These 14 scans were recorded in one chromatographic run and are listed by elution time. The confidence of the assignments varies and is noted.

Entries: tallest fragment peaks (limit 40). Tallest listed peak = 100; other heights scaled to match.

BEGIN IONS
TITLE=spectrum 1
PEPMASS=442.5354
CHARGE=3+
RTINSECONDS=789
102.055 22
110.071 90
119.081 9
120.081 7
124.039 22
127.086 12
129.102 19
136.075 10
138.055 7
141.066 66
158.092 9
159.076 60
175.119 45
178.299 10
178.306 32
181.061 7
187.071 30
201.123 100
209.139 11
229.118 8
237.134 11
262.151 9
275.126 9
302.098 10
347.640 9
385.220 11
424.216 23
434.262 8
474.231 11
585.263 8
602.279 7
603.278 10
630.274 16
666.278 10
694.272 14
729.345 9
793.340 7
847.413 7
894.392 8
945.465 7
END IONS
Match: no confident match

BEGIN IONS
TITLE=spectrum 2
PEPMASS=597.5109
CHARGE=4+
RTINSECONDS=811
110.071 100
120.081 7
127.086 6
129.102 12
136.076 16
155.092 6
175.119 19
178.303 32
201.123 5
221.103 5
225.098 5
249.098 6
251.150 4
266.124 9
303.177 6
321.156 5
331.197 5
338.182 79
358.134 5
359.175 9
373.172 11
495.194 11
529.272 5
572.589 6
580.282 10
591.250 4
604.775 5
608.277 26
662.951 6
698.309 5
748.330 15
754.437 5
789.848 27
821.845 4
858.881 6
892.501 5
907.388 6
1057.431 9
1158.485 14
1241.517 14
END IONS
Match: HQDNLHM(ox)TGEFHGREEDYR [very likely, 90%]
Theoretical neutral mass: 2386.0145 Da; Bond coverage: 8 of 18; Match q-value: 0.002
Labelled peaks: {"110.071": "imm(H)", "120.081": "imm(F)", "136.076": "imm(Y)", "175.119": "y1", "249.098": "b2-17", "251.150": "int. LH", "266.124": "b2", "321.156": "y2-17", "338.182": "y2", "358.134": "int. QDN", "373.172": "b6^2", "495.194": "b4", "580.282": "a5", "591.250": "b5-17", "604.775": "y9^2", "608.277": "b5", "748.330": "y12^2", "789.848": "y13-64^2", "821.845": "y13^2", "907.388": "y7-17"}

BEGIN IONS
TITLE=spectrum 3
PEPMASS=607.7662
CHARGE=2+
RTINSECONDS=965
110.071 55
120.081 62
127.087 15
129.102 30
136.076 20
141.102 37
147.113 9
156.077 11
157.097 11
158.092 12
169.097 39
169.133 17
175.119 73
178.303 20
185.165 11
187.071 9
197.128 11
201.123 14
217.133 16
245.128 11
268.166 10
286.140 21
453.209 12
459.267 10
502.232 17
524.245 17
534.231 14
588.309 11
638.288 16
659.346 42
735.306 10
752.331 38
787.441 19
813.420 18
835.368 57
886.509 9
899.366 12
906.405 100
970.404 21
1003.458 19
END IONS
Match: FPAM(ox)NNAYDR [near certain, 99%]
Theoretical neutral mass: 1213.5186 Da; Bond coverage: 8 of 9; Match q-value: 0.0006
Labelled peaks: {"120.081": "imm(F)", "136.076": "imm(Y)", "158.092": "y1-17", "175.119": "y1", "217.133": "a2", "245.128": "b2", "453.209": "y3", "502.232": "y9-64^2", "524.245": "y4", "534.231": "y9^2", "638.288": "y5", "735.306": "y6-17", "752.331": "y6", "835.368": "y7-64", "899.366": "y7", "906.405": "y8-64", "970.404": "y8", "1003.458": "y9-64"}

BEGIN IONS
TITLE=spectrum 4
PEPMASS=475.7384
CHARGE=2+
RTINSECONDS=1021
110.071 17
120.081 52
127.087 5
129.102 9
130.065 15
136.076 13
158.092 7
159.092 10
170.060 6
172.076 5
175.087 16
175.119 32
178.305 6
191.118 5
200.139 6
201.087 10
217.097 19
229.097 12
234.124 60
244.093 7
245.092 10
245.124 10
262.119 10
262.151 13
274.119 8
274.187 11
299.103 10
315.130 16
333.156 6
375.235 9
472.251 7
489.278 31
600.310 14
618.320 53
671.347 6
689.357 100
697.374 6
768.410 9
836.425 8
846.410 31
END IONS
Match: NFAENISR [near certain, 99%]
Theoretical neutral mass: 949.4617 Da; Bond coverage: 7 of 7; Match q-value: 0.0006
Labelled peaks: {"120.081": "imm(F)", "158.092": "y1-17", "175.119": "y1", "201.087": "int. AE", "234.124": "a2", "244.093": "int. EN", "245.092": "b2-17", "245.124": "y2-17", "262.119": "b2", "262.151": "y2", "315.130": "int. AEN", "333.156": "b3", "375.235": "y3", "472.251": "y4-17", "489.278": "y4", "600.310": "y5-18", "618.320": "y5", "671.347": "y6-18", "689.357": "y6", "836.425": "y7"}

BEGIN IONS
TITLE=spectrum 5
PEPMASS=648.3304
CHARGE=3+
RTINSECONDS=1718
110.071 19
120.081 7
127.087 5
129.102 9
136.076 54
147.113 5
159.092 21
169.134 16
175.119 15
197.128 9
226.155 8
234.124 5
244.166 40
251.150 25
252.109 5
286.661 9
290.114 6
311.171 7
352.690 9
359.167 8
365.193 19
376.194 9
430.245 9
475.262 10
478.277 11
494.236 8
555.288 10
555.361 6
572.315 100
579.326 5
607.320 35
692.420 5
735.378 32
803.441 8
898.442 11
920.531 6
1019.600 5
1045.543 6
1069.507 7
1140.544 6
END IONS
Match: LHNLEPVAGNYYPVNSR [near certain, 99%]
Theoretical neutral mass: 1941.9697 Da; Bond coverage: 13 of 16; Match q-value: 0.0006
Labelled peaks: {"110.071": "imm(H)", "136.076": "imm(Y)", "169.134": "int. PV-28", "175.119": "y1", "197.128": "int. PV", "251.150": "b2", "252.109": "int. HN", "286.661": "y5^2", "311.171": "int. PVN", "352.690": "b6^2", "359.167": "y3-17", "365.193": "b3", "376.194": "y3", "475.262": "y4", "478.277": "b4", "494.236": "int. HNLE", "555.288": "y5-17", "572.315": "y5", "579.326": "a5", "607.320": "b5", "735.378": "y6", "803.441": "b7", "898.442": "y7", "1045.543": "b10", "1069.507": "y9", "1140.544": "y10"}

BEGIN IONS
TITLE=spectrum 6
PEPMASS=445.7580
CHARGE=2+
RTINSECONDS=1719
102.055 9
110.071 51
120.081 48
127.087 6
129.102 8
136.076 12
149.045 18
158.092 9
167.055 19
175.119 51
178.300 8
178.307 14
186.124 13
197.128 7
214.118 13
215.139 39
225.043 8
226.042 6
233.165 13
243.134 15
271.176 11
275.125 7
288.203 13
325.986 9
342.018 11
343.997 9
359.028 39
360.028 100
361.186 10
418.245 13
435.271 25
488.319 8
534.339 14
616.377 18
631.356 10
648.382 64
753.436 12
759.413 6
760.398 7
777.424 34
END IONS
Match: LENVFIR [near certain, 99%]
Theoretical neutral mass: 889.5022 Da; Bond coverage: 6 of 6; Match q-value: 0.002
Labelled peaks: {"102.055": "imm(E)", "120.081": "imm(F)", "158.092": "y1-17", "175.119": "y1", "186.124": "int. NV-28", "214.118": "int. NV", "215.139": "a2", "243.134": "b2", "271.176": "y2-17", "288.203": "y2", "361.186": "int. NVF", "418.245": "y3-17", "435.271": "y3", "534.339": "y4", "631.356": "y5-17", "648.382": "y5", "759.413": "y6-18", "760.398": "y6-17", "777.424": "y6"}

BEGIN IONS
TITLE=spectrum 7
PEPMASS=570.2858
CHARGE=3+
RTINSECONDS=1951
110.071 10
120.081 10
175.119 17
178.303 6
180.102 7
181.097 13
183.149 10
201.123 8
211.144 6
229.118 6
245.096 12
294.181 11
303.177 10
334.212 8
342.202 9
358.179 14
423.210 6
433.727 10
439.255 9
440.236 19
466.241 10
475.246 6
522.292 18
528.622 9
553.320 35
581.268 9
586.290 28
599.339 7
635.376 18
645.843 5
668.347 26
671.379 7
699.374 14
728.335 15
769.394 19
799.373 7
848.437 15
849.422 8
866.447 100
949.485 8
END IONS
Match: TMWIEVGQVGANFTR [long shot, 35%]
Labelled peaks: {"120.081": "imm(F)", "175.119": "y1", "466.241": "y9-18^2", "475.246": "y9^2", "645.843": "y12^2", "799.373": "b7-18", "949.485": "y9"}

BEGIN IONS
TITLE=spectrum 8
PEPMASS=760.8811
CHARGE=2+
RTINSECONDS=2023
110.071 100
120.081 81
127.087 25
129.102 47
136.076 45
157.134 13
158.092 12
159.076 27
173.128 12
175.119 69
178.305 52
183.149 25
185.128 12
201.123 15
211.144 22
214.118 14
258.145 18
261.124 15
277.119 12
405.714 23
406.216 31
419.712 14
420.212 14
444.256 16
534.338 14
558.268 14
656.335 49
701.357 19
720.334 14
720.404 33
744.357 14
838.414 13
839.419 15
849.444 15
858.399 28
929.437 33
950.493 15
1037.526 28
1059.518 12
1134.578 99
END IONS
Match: FNSLNELVEYHR [toss-up, 60%]
Labelled peaks: {"110.071": "imm(H)", "120.081": "imm(F)", "136.076": "imm(Y)", "158.092": "y1-17", "175.119": "y1", "558.268": "b5-18", "1059.518": "y8"}

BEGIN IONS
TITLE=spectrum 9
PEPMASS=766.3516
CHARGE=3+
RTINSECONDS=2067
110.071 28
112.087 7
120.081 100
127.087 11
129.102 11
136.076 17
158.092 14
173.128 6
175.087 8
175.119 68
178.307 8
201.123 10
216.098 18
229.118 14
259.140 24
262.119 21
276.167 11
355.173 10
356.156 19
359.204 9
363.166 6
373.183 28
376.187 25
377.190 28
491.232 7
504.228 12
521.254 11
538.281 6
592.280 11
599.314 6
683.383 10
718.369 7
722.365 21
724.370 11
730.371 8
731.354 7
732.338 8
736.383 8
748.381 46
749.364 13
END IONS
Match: RVDDLM(ox)TSFSDSEDGPGLPSR [toss-up, 60%]
Labelled peaks: {"112.087": "imm(R-17)", "120.081": "b2-17^2", "158.092": "y1-17", "175.119": "y1", "359.204": "y3", "599.314": "b5", "683.383": "y7"}

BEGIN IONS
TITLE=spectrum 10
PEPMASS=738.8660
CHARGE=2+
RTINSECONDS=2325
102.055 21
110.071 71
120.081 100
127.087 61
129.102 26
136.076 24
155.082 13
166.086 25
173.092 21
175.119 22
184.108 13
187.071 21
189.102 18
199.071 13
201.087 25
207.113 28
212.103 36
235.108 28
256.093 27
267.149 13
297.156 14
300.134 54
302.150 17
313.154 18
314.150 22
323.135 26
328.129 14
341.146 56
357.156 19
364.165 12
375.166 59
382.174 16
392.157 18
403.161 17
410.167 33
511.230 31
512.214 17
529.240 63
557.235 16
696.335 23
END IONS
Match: not identified

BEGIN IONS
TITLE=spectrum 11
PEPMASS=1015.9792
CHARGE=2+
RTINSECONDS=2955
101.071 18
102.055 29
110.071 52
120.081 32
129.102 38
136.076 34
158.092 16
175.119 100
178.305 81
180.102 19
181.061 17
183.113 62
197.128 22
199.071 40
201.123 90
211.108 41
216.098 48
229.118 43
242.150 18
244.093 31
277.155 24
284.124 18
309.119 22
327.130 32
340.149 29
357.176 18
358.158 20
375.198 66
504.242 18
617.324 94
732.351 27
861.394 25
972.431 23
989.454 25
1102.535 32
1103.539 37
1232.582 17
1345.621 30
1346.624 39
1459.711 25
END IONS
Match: EVESQLNELQEDLEAER [near certain, 99%]
Theoretical neutral mass: 2029.9440 Da; Bond coverage: 11 of 16; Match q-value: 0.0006
Labelled peaks: {"101.071": "imm(Q)", "102.055": "a1", "158.092": "y1-17", "175.119": "y1", "201.123": "a2", "211.108": "b2-18", "216.098": "int. SQ", "229.118": "b2", "242.150": "int. QL", "244.093": "int. NE", "340.149": "b3-18", "357.176": "int. LNE", "358.158": "b3", "375.198": "y3", "504.242": "y4", "617.324": "y5", "732.351": "y6", "861.394": "y7", "972.431": "y8-17", "989.454": "y8", "1102.535": "y9", "1103.539": "y9 iso1", "1345.621": "y11", "1346.624": "y11 iso1"}

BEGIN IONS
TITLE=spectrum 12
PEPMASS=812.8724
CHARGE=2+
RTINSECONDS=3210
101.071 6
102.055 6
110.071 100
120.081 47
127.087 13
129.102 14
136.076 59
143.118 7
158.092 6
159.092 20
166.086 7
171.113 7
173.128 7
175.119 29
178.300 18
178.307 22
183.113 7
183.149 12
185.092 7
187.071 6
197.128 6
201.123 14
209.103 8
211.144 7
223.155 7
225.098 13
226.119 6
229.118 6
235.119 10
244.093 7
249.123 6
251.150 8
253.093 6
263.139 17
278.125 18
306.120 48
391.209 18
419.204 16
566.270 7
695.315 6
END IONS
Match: no peptide assigned

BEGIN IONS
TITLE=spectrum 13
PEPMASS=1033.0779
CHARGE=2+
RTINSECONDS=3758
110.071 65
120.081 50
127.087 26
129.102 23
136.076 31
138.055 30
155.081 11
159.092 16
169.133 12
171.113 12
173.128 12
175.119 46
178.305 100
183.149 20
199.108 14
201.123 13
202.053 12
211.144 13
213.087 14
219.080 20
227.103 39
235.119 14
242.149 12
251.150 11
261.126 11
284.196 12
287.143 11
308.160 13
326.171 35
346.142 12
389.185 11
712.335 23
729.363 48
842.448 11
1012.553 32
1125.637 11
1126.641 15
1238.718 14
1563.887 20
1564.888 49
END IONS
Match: AM(ox)LGLPEVLLGLLPGGGGTQR [very likely, 90%]
Theoretical neutral mass: 2064.1401 Da; Bond coverage: 9 of 20; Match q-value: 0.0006
Labelled peaks: {"155.081": "b2-64", "175.119": "y1", "219.080": "b2", "284.196": "int. LGL", "308.160": "int. PEV-18", "326.171": "int. PEV", "389.185": "b4", "712.335": "y8-17", "729.363": "y8", "842.448": "y9", "1012.553": "y11", "1125.637": "y12", "1126.641": "y12 iso1", "1238.718": "y13", "1563.887": "y16"}

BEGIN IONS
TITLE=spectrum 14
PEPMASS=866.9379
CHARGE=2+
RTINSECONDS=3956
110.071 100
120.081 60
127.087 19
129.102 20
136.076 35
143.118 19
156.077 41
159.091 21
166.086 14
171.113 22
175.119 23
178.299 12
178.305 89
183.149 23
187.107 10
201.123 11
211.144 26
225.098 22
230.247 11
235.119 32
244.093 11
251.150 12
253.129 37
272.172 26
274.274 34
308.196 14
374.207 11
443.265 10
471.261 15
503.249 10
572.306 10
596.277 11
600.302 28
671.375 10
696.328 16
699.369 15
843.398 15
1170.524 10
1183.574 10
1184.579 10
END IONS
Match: unidentified

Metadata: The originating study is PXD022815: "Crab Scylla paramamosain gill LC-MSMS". The sample was obtained from Scylla paramamosain. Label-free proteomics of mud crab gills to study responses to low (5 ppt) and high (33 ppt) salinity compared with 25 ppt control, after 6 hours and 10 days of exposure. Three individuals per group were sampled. The proteins had been digested by trypsin. The mass spectrometer used was Orbitrap Fusion Lumos, with HCD as the fragmentation method.